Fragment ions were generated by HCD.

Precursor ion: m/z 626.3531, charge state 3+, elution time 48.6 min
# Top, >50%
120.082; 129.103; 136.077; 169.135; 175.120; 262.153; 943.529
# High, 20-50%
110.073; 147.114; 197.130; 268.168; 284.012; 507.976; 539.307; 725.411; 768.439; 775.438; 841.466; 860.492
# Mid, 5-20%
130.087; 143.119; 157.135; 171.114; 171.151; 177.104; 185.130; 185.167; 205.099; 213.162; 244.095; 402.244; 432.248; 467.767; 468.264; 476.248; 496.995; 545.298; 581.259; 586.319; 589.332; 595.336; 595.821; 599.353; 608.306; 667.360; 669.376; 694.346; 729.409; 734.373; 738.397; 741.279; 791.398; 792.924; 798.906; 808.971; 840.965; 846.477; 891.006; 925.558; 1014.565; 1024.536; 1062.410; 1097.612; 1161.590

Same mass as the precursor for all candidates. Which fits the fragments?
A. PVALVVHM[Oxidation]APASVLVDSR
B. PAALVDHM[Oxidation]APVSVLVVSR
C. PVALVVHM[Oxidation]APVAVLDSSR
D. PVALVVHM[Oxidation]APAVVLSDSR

(A)
The matched b and y ions number 14 for A, 2 for B, 11 for C and 12 for D.

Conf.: confident, 99%
Marked peaks: 175.120 (y_1), 262.153 (y_2), 476.248 (y_4), 589.332 (y_5), 775.438 (y_7), 846.477 (y_8), 943.529 (y_9), 1014.565 (y_10), 1161.590 (y_11), 840.965 (y_16^2), 197.130 (b_2), 268.168 (b_3), 432.248 (b_8^2), 467.767 (b_9^2), 595.336 (b_12^2), 808.971 (y_16-CH4SO^2), 586.319 (b_12-H2O^2), 169.135 (a_2), 110.073 (immonium H), 468.264 (b_9^2+i), 841.466 (y_16^2+i)